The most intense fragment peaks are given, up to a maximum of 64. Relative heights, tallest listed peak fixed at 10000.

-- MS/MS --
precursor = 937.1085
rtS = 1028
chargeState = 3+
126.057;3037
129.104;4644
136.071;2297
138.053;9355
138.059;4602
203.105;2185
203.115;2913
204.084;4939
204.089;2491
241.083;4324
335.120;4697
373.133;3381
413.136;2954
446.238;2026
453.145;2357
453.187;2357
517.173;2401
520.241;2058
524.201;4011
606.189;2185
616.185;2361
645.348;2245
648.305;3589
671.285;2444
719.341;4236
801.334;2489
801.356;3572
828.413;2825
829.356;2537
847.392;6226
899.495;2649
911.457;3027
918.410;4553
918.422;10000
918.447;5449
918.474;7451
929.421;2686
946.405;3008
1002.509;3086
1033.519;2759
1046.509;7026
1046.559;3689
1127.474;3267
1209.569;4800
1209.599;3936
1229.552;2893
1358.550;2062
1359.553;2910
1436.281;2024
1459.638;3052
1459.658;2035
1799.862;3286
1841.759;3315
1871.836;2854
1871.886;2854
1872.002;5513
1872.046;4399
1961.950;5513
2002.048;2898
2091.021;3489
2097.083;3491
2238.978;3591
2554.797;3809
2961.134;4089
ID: [-17.0265]-QEGPEYWDRNTQIYKAQAQTDRE (confident)
Modified residues: cyclisation to pyroglutamate on the N-terminus
Calculated monoisotopic mass: 2808.2739 Da
Explained intensity: 28%
Source protein: HLA class I histocompatibility antigen, B alpha chain (HLA-B, P01889)
Protein positions: 78-100
Order not shown by the fragments: Q1-E2, G3-E5, Y6-D8, R9-T11, Q12-I13, T20-E23
Ion assignments:
y4+	520.241
y5+	648.305
y6+	719.341
y7+	847.392
y8+	918.422
y9+	1046.509
y10+	1209.599
y15++	911.457
b2+	241.083
b5+	524.201
b11+	1359.553
b15++	946.405
b17+	2091.021
y7-H2O+	829.356
b9-NH3+	1127.474
b11-H2O++	671.285

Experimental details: The sample analysed here came from Homo sapiens. HLA-DQ-bound peptides were purified with an HLA-DQ-specific antibody from 16 HLA-homozygous B lymphoblastoid cell lines covering 14 frequent HLA-DQ molecules. The data were used to train and evaluate a peptide presentation predictor and to test whether trans-only HLA-DQ alpha/beta variants contribute to the HLA-DQ immunopeptidome. Each cell line's eluate was fractionated by reversed-phase HPLC, and each fraction was run separately. Conditions of this sample: run type: fraction series; strain: IHW09013; material: HLA-homozygous B lymphoblastoid cells; medium: RPMI with 15% fetal bovine serum and sodium pyruvate; extract: HLA-DQ-bound peptides (SPVL3 antibody affinity eluate); fraction: RP-HPLC fraction 20. Protease treatment was omitted before the peptides were measured. Spectrometer: TripleTOF 5600.